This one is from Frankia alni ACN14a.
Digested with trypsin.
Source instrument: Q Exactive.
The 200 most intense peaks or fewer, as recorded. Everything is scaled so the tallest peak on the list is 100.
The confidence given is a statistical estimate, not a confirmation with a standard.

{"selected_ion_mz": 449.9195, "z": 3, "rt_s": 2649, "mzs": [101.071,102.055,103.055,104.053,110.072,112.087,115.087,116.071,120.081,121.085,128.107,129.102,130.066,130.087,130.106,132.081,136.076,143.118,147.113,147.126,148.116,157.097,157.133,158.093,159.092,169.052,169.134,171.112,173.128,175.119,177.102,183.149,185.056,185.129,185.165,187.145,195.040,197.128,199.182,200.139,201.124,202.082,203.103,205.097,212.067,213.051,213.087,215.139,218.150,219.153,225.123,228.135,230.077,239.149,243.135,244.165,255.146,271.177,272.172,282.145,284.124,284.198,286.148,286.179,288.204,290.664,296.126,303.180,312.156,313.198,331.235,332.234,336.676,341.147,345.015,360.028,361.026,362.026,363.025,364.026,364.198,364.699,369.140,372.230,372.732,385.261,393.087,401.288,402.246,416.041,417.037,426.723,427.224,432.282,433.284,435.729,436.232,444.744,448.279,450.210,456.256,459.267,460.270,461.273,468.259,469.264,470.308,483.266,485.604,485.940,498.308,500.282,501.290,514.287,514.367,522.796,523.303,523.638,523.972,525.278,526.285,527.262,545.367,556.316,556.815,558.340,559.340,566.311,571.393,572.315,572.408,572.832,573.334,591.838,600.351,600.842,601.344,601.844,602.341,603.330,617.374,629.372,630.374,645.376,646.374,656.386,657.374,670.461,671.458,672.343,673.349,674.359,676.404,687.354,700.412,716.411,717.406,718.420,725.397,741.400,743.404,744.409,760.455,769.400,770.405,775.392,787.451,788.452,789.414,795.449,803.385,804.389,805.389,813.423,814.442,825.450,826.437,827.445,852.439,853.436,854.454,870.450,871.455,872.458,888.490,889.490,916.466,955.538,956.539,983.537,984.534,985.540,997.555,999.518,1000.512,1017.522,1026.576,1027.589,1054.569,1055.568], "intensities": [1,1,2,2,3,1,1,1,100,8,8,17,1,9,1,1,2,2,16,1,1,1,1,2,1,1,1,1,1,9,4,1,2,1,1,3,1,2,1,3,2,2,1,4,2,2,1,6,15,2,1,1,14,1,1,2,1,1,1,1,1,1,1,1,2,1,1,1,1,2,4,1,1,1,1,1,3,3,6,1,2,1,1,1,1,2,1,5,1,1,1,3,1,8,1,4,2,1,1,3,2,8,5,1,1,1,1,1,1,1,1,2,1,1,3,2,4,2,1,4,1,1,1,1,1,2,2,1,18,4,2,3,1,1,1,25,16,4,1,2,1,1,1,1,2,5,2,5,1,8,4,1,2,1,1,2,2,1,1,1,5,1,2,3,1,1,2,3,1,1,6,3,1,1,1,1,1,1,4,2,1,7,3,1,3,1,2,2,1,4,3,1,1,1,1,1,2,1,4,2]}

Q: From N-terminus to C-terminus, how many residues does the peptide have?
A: It contains 12 residues.

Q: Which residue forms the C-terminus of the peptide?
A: Lysine [K].

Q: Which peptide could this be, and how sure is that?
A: FGVRPDMITLAK, confident

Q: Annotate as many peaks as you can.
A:
| m/z | ion |
|---|---|
| 104.053 | M immonium |
| 112.087 | R-NH3 immonium |
| 120.081 | F immonium |
| 121.085 | F immonium M+1 |
| 129.102 | y1-H2O |
| 130.087 | y1-NH3 |
| 130.106 | y1-H2O M+1 |
| 147.113 | y1 |
| 148.116 | y1 M+1 |
| 157.097 | int(GV) |
| 157.133 | int(LA-CO) |
| 177.102 | a2 |
| 185.129 | int(LA) |
| 187.145 | int(IT-CO) |
| 197.128 | int(IT-H2O) |
| 200.139 | y2-H2O |
| 201.124 | y2-NH3 |
| 205.097 | b2 |
| 213.087 | int(PD) |
| 215.139 | int(IT) |
| 218.150 | y2 |
| 219.153 | y2 M+1 |
| 313.198 | int(GVR) |
| 331.235 | y3 |
| 336.676 | b6++ |
| 432.282 | y4 |
| 433.284 | y4 M+1 |
| 444.744 | y8++ |
| 459.267 | int(MITL) |
| 468.259 | int(VRPD) |
| 469.264 | int(VRPD) M+1 |
| 514.287 | y9-NH3++ |
| 522.796 | y9++ |
| 545.367 | y5 |
| 591.838 | y11-H2O++ |
| 600.842 | y11++ |
| 601.344 | y11++ M+1 |
| 601.844 | y11++ M+2 |
| 602.341 | y11++ M+3 |
| 672.343 | b6 |
| 673.349 | b6 M+1 |
| 676.404 | y6 |
| 775.392 | a7 |
| 803.385 | b7 |
| 804.389 | b7 M+1 |
| 805.389 | b7 M+2 |
| 888.490 | y8 |
| 889.490 | y8 M+1 |
| 916.466 | b8 |
| 999.518 | b9-H2O |
| 1017.522 | b9 |
| 1026.576 | y9-H2O |
| 1027.589 | y9-H2O M+1 |